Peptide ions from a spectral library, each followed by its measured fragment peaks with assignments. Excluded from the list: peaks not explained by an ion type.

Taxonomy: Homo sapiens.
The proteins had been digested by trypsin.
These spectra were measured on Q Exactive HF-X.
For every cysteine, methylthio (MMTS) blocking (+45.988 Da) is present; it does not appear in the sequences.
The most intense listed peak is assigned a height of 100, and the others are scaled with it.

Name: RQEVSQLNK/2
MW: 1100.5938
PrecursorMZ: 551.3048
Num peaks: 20
129.102 100 y1-H2O
130.087 28 y1-NH3
147.113 53 y1
243.147 18 y2-H2O
244.129 25 y2-NH3
261.155 46 y2
374.243 9 y3
414.216 15 b3
513.281 36 b4
542.309 10 prec-H2O++
542.797 22 prec-NH3++
543.296 25 prec-NH3++ 13C
582.299 10 b5-H2O
600.315 14 b5
728.370 92 b6
813.461 59 a7
841.454 69 b7
927.490 11 y8-H2O
928.495 12 y8-NH3
955.504 34 b8
Assignment confidence: 99%

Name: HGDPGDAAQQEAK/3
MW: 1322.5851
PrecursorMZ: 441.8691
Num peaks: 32
101.071 35 Imm-Q
102.055 9 Imm-E
110.072 59 Imm-H
129.102 56 y1-H2O
130.086 39 y1-NH3
147.113 35 y1
195.089 32 b2
200.103 10 internal-AQ
200.139 9 y2-H2O
204.087 6 b4++
213.087 6 internal-DP
218.150 45 y2
232.598 8 b5++
240.097 22 internal-QE-H2O
244.093 9 internal-GDA
257.124 6 internal-QQ
258.111 5 internal-QE
270.109 21 internal-GDP
292.103 35 b3-H2O
310.114 100 b3
329.146 6 internal-QEA
329.182 19 y3-H2O
347.193 11 y3
458.223 14 y4-NH3
464.189 23 b5
475.252 8 y4
579.215 41 b6
585.297 7 y5-H2O
586.285 17 y5-NH3
622.254 6 a7
650.251 13 b7
674.346 6 y6
Assignment confidence: 99%

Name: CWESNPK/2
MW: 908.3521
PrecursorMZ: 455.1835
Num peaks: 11
122.009 15 a1
129.102 36 y1-H2O
130.086 12 y1-NH3
147.113 39 y1
159.092 19 Imm-W
226.155 28 y2-H2O
244.165 100 y2
308.088 35 a2
445.240 17 y4
556.275 16 y5-H2O
574.284 28 y5
Assignment confidence: 95%